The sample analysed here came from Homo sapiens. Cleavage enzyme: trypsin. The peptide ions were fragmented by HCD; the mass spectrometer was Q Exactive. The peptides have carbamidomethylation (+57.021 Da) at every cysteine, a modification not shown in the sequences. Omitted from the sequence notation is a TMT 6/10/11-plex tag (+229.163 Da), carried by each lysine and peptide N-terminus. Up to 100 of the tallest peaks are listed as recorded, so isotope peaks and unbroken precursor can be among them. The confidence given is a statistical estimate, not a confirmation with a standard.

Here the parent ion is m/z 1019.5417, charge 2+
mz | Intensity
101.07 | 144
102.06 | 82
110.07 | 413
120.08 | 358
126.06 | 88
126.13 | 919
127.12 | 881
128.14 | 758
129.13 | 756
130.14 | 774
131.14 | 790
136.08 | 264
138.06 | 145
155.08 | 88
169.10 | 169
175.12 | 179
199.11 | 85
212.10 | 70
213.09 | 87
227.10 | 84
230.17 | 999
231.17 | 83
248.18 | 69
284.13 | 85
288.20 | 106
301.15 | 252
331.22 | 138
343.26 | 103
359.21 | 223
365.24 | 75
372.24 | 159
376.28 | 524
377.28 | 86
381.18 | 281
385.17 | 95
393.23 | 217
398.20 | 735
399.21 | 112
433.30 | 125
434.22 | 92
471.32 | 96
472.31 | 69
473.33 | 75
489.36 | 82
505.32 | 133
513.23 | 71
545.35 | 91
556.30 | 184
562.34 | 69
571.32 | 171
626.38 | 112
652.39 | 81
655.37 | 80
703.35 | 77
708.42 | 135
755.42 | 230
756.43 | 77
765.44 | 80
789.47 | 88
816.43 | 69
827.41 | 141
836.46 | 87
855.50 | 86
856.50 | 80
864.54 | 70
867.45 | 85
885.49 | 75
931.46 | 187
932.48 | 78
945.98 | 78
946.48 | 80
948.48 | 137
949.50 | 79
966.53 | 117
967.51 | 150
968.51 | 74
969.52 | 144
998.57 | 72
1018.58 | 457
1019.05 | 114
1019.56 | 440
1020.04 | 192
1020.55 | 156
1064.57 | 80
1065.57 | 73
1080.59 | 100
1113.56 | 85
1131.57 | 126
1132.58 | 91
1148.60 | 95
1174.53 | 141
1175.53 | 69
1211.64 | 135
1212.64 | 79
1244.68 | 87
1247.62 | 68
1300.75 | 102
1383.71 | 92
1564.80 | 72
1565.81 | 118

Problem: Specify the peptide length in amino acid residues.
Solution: It has 13 residues.

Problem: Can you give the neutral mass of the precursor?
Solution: Applying (m/z − 1.00728) × 2 yields 2037.069 Da.

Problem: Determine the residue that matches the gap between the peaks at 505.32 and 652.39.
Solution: Observed 147.07, residue mass 147.07, matched to phenylalanine (F).

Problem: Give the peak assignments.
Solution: 376.28 [y1 +K]; 505.32 [y2 +E]; 652.39 [y3 +F]; 864.54 [y5 +VL]; 1211.64 [y8 +TMD]; 1383.71 [y10 +GD]; 393.23 [b1 +Y]; 556.30 [b2 +Y]; 655.37 [b3 +V]; 827.41 [b5 +GD]; 1174.53 [b8 +TMD]; 365.24 [a1]; 102.06 [imm E]; 120.08 [imm F]; 136.08 [imm Y]; 230.17 [intact tag]; 126.13 [tag reporter]; 127.12 [tag reporter]; 128.14 [tag reporter]; 129.13 [tag reporter]; 130.14 [tag reporter]; 131.14 [tag reporter]; 231.17 [intact tag iso1]; 377.28 [y1 iso1]; 1175.53 [b8 iso1]; 1212.64 [y8 iso1]

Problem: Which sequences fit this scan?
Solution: YYVGDTMDVLFEK
Estimated confidence: 99%

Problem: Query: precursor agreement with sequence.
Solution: With a calculated m/z of 1019.5340, the error comes to +7.5 ppm.

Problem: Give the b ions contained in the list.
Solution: b1, b2, b3, b5 and b8.